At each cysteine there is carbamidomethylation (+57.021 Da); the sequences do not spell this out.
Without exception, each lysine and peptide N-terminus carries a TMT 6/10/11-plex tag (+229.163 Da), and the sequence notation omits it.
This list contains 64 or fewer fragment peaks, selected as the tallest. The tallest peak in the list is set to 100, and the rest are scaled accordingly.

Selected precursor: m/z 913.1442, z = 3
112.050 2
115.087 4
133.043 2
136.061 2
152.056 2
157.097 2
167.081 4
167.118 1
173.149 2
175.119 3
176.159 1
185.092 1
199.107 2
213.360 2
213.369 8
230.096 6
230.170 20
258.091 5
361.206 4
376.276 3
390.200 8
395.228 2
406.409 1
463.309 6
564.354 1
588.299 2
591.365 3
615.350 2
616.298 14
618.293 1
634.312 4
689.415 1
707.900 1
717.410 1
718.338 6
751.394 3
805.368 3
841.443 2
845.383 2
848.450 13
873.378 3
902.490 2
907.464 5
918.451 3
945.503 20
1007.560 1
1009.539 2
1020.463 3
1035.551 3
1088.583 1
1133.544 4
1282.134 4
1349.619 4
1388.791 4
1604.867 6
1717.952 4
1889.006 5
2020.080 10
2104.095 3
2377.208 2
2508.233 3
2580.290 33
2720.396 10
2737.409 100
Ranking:
  MQNDSILKSELGNQSPSTSSR [very high]
Modifications: only the fixed ones | Bond coverage: 10 of 20 | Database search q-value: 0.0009 | Protein match: Torsin-1A-interacting protein 1 (TOR1AIP1, Q5JTV8) | Neutral mass: 2736.411 Da
Identified fragments: precursor (2737.41); intact tag (230.17); y6-H2O (616.30); y17 (2020.08); b4 (718.34); b10 (1604.87); b13 (1889.01); precursor-NH3+++ (907.46); b8 (1388.79); b1 (361.21); b11 (1717.95); y11 (1133.54); y6 (634.31); y13 (1349.62); b20++ (1282.13); y10 (1020.46); b15 (2104.10); y1 (175.12); b5 (805.37); b6 (918.45); y20 (2377.21)

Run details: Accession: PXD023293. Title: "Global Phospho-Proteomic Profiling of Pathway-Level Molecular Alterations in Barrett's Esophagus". The sample derives from Homo sapiens. Experimental condition: material: esophageal biopsy; multiplexed: Barrett's esophagus, paired adjacent normal and non-Barrett's control biopsies. Protein digestion was performed with trypsin. Spectra from Q Exactive HF-X. Peaks come from MaxQuant's processed lists, in which most multiply charged fragments are given as 1+.